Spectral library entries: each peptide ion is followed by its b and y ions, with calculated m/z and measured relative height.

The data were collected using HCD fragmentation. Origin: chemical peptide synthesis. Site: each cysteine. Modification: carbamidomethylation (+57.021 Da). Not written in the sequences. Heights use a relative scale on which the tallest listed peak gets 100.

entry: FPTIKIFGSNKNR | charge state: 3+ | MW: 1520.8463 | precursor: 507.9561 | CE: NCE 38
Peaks
- 175.12   8 (y1)
- 245.13   6 (b2)
- 266.15   3 (y4++)
- 289.16   8 (y2)
- 294.18   12 (b5++)
- 309.67   4 (y5++)
- 338.18   7 (y6++)
- 346.18   4 (b3)
- 411.71   18 (y7++)
- 417.26   11 (y3)
- 468.26   12 (y8++)
- 531.30   12 (y4)
- 532.30   51 (y9++)
- 587.36   2 (b5)
- 588.85   21 (y10++)
- 618.33   14 (y5)
- 639.37   42 (y11++)
- 675.35   56 (y6)
- 687.90   18 (y12++)
- 700.44   2 (b6)
- 822.42   100 (y7)
- 935.51   65 (y8)
- 1063.60   26 (y9)
- 1176.68   4 (y10)
- 1277.73   2 (y11)

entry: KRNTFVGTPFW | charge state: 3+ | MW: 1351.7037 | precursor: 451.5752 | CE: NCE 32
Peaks
- 205.10   100 (y1)
- 324.18   3 (b5++)
- 352.17   6 (y2)
- 373.72   7 (b6++)
- 402.23   5 (b7++)
- 449.22   3 (y3)
- 452.75   35 (b8++)
- 500.29   2 (b4)
- 501.28   17 (b9++)
- 574.81   5 (b10++)
- 647.36   9 (b5)
- 746.43   14 (b6)
- 803.45   12 (b7)
- 904.50   20 (b8)

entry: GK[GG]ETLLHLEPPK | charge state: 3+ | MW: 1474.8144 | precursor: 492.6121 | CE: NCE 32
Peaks
- 147.11   12 (y1)
- 244.17   22 (y2)
- 300.17   10 (b2)
- 341.22   100 (y3)
- 360.71   21 (y6++)
- 417.25   9 (y7++)
- 429.21   5 (b3)
- 447.25   5 (b7++)
- 470.26   10 (y4)
- 473.79   7 (y8++)
- 503.79   3 (b8++)
- 524.31   21 (y9++)
- 530.26   2 (b4)
- 568.31   14 (b9++)
- 583.34   19 (y5)
- 588.83   57 (y10++)
- 616.84   5 (b10++)
- 643.34   5 (b5)
- 665.36   2 (b11++)
- 709.90   2 (y11++)
- 720.40   28 (y6)
- 756.43   6 (b6)
- 833.49   11 (y7)
- 893.48   2 (b7)
- 946.57   6 (y8)
- 1006.57   2 (b8)
- 1047.62   2 (y9)
- 1135.61   2 (b9)
- 1176.66   3 (y10)

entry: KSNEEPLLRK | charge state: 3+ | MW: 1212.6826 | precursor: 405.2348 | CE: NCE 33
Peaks
- 147.11   11 (y1)
- 208.65   2 (y3++)
- 216.13   2 (b2)
- 294.63   2 (b5++)
- 303.21   13 (y2)
- 313.72   30 (y5++)
- 330.18   6 (b3)
- 416.30   72 (y3)
- 459.22   24 (b4)
- 529.38   53 (y4)
- 588.26   26 (b5)
- 626.43   100 (y5)
- 685.32   3 (b6)
- 755.48   7 (y6)
- 884.52   4 (y7)

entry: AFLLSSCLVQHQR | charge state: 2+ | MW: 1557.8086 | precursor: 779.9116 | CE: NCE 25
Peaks
- 175.12   22 (y1)
- 219.11   33 (b2)
- 303.18   19 (y2)
- 332.20   72 (b3)
- 440.24   39 (y3)
- 557.77   16 (y9++)
- 568.30   29 (y4)
- 614.32   39 (y10++)
- 667.36   13 (y5)
- 670.86   59 (y11++)
- 744.39   20 (y12++)
- 940.48   21 (y7)
- 1027.51   45 (y8)
- 1114.54   100 (y9)
- 1119.59   11 (b10)
- 1227.63   34 (y10)

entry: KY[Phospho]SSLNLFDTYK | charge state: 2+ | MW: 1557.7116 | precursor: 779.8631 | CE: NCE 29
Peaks
- 147.11   99 (y1)
- 310.18   78 (y2)
- 372.13   51 (b2)
- 411.22   100 (y3)
- 526.25   76 (y4)
- 625.28   23 (b10++)
- 659.28   34 (b5)
- 673.32   32 (y5)
- 773.32   27 (b6)
- 786.40   50 (y6)
- 886.41   32 (b7)
- 900.45   32 (y7)
- 1033.48   23 (b8)
- 1148.50   88 (b9)
- 1187.59   58 (y10)
- 1249.55   32 (b10)
- 1412.61   26 (b11)
- 1430.62   73 (y11)